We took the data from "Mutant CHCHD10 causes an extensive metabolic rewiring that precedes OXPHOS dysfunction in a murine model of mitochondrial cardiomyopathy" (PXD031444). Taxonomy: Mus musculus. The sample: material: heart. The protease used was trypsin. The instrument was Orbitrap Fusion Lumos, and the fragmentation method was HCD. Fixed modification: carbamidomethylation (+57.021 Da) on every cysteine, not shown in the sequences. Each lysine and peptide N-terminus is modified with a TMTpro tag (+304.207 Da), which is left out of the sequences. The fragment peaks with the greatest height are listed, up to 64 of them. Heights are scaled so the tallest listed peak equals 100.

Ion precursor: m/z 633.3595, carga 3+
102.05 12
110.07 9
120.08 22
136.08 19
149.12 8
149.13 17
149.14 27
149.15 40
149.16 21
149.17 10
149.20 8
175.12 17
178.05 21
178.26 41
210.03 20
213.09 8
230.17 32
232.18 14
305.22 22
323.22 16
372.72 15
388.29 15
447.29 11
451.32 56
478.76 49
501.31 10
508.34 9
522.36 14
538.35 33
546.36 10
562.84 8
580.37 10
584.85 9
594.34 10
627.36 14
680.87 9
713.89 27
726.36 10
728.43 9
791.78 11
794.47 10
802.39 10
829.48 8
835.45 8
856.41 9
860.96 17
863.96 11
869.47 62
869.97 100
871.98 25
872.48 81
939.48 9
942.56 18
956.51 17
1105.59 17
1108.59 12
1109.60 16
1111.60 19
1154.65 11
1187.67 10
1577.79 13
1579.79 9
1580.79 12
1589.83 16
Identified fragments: 451.32 -> y1 +K; 538.35 -> y2 +S; 728.43 -> y3 +W(+3.99); 829.48 -> y4 +T; 942.56 -> y5 +I; 1154.65 -> y7 +PD; 372.72 -> b4++; 956.51 -> b6 +PD; 478.76 -> b6++; 680.87 -> b9++ +ITW(+3.99); 501.31 -> b2-NH3; 939.48 -> b6-NH3; 627.36 -> precursor-H2O+++; 102.05 -> E immonium; 305.22 -> whole tag
Best match: GRPEPDITW(+3.99)SK [90%]
Calculated mass: 1897.0555 Da
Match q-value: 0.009
From protein: Titin (Ttn, A2ASS6)
Position in protein: 19723-19733
Taxon: Mus musculus
Neutral mass: 1897.057 Da
Residues whose order the peaks leave open: G1-E4, P5-D6